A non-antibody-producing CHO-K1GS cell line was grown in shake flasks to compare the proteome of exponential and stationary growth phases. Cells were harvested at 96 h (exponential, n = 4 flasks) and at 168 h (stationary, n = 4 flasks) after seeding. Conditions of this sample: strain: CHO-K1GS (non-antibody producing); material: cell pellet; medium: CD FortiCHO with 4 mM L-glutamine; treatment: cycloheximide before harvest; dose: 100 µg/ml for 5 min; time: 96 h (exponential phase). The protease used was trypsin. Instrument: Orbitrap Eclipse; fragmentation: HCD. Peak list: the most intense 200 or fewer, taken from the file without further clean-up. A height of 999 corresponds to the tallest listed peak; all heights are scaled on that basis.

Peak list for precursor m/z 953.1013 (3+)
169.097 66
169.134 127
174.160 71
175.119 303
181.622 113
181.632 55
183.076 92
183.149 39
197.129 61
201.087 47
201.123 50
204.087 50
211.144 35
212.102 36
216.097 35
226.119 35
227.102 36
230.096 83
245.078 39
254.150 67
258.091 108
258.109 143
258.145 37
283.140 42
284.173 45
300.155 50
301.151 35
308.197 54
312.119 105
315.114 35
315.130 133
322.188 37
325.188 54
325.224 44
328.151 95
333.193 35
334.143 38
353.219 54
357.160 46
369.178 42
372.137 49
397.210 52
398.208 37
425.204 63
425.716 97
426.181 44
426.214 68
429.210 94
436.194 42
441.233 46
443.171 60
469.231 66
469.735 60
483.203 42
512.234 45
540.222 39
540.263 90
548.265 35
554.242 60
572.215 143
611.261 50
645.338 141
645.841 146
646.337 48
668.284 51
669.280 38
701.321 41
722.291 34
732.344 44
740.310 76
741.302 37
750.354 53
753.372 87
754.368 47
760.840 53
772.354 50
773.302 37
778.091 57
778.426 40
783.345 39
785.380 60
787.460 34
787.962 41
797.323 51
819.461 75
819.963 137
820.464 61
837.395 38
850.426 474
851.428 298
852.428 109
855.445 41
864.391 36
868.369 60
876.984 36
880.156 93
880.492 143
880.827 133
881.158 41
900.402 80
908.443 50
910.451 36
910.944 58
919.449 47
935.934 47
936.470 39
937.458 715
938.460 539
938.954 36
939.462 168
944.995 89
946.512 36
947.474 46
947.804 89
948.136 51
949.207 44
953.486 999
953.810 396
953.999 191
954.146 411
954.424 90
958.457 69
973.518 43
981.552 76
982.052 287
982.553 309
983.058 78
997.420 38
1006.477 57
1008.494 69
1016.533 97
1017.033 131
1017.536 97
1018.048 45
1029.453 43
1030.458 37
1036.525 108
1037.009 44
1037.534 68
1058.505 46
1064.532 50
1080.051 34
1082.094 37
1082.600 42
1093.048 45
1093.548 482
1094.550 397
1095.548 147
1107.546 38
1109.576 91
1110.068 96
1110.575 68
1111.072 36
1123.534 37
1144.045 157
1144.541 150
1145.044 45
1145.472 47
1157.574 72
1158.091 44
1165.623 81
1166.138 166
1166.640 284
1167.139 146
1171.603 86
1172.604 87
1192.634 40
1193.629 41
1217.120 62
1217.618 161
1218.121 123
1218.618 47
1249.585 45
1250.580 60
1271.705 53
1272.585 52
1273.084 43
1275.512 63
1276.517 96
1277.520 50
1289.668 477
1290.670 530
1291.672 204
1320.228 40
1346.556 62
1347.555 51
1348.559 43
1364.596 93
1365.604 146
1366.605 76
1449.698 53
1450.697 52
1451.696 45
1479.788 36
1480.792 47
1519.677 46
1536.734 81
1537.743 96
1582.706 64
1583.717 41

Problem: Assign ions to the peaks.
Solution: 175.119: y1 | 322.188: y2 | 540.263: y4 | 753.372: y7 | 850.426: y8 | 425.716: y8^2 | 937.458: y9 | 469.231: y9^2 | 1036.525: y10 | 1093.548: y11 | 1289.668: y13 | 645.338: y13^2 | 1449.698: y14 | 1536.734: y15 | 201.087: b2 | 258.109: b3 | 315.130: b4 | 572.215: b6 | 740.310: b8 | 797.323: b9 | 868.369: b10 | 919.449: y9-18 | 183.076: b2-18 | 722.291: b8-18 | 212.102: internal GGP | 216.097: internal GAS | 226.119: internal PAG | 254.150: internal PVG | 283.140: internal AGGP | 301.151: internal GGVS | 315.114: internal GPC[+57.0215] | 353.219: internal PVGV | 357.160: internal C[+57.0215]PV | 372.137: internal GGPC[+57.0215] | 426.181: internal PC[+57.0215]PA | 483.203: internal PC[+57.0215]PAG | 554.242: internal PC[+57.0215]PAGA | 426.214: y8^2+i | 469.735: y9^2+i | 645.841: y13^2+i | 646.337: y13^2+2i | 851.428: y8+i | 852.428: y8+2i | 938.460: y9+i | 939.462: y9+2i | 1037.534: y10+i | 1094.550: y11+i | 1095.548: y11+2i | 1290.670: y13+i | 1291.672: y13+2i | 1450.697: y14+i | 1451.696: y14+2i | 1537.743: y15+i

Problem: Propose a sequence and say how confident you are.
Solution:
#1 [+42.0106]-SAGGPC[+57.0215]PAGAGGGPGGASC[+57.0215]PVGVSPGGVSMFR (near certain)

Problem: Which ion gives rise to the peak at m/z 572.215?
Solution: The ion observed at m/z 572.215 is b6. It represents the first 6 residues (SAGGPC), charge 1+.